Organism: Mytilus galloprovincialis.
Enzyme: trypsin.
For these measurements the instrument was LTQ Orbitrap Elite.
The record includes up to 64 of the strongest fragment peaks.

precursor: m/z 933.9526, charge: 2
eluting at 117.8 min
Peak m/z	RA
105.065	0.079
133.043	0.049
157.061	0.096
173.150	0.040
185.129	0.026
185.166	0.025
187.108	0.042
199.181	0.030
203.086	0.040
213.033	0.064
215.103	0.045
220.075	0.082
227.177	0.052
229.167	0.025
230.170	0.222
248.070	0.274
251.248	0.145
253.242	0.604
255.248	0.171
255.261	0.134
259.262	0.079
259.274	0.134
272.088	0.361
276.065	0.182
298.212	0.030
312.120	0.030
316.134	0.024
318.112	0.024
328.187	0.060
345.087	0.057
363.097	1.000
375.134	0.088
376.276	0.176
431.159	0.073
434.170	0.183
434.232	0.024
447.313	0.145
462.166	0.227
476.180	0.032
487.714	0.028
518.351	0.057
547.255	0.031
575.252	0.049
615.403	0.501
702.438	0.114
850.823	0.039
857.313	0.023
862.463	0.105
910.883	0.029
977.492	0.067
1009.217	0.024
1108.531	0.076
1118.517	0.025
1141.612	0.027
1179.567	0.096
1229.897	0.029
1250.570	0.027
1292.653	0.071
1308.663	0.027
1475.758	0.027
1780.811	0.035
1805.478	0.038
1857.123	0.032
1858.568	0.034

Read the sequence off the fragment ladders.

For precursor m/z 933.9526 and charge 2+: neutral mass 1865.891 Da.

y ions, from the C-terminus, starting at water plus a proton (19.018):
y1 376.276: +357.258 = K(+229.16)
y2 447.313: +71.037 = A
y3 518.351: +71.038 = A
y4 615.403: +97.052 = P
y5 702.438: +87.035 = S
y6 862.463: +160.025 = C(+57.02)
y7 977.492: +115.029 = D
y8 1108.531: +131.039 = M
y9 1179.567: +71.036 = A
y10 1292.653: +113.086 = L/I
Subtracting the last y ion from MH+: 574.24 = an unread stretch

For the b series, read from the N-terminus and start from a proton (1.007):
b2 248.070: +247.063 = tentatively C(+57.02) + S, order unknown
b3 363.097: +115.027 = D
b4 462.166: +99.069 = V
b5 575.252: +113.086 = L/I

Result: <gap 247.063>DVLLAMDC(cam)SPAAK(tmt), incomplete where a mass is shown. Any L could be I.

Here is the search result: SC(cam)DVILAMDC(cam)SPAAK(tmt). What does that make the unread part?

Gap 247.063 -> SC(cam) (247.063)
Its calculated mass is 1865.889 Da, and the precursor gives 1865.891.

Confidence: 99%
Fragment matches: 376.28 y1; 447.31 y2; 518.35 y3; 615.40 y4; 702.44 y5; 862.46 y6; 977.49 y7; 1108.53 y8; 1179.57 y9; 1292.65 y10; 248.07 b2; 363.10 b3; 462.17 b4; 575.25 b5; 345.09 b3-H2O; 220.08 a2; 434.17 a4; 547.26 a5; 185.13 internal-LA; 187.11 internal-DV-CO; 199.18 internal-IL-CO; 203.09 internal-AM; 215.10 internal-DV; 227.18 internal-IL; 276.07 internal-C(cam)D; 298.21 internal-ILA; 318.11 internal-AMD; 328.19 internal-DVI; 375.13 internal-C(cam)DV; 133.04 imm(C(cam)); 230.17 tag ion